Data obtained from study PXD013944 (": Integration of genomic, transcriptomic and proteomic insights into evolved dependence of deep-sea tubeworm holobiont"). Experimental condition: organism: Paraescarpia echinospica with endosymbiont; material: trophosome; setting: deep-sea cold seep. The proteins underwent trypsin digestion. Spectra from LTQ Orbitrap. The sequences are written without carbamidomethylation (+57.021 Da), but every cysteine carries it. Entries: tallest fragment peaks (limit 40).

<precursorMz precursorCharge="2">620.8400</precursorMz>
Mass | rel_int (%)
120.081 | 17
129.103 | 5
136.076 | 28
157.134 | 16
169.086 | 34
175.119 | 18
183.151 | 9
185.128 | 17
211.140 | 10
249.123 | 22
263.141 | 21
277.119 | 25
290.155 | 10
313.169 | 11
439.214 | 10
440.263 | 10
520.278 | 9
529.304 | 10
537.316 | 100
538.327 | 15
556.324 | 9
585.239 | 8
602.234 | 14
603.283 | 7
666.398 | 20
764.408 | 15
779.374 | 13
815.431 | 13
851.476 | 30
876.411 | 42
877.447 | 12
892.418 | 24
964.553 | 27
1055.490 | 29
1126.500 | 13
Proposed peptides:
- FELSNIPPAPR - 99%
Modified residues: none | Molecular formula: C57H89N15O16 | Intensity explained: 37% | Backbone bonds with an ion: 5 of 10 | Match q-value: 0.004 | Order not fixed by the main ion series: F1-E2, S4-I6, P8-P10
Peak annotations:
| m/z | ion |
|---|---|
| 175.119 | y1 |
| 440.263 | y4 |
| 537.316 | y5 |
| 851.476 | y8 |
| 964.553 | y9 |
| 277.119 | b2 |
| 249.123 | a2 |
| 120.081 | imm F |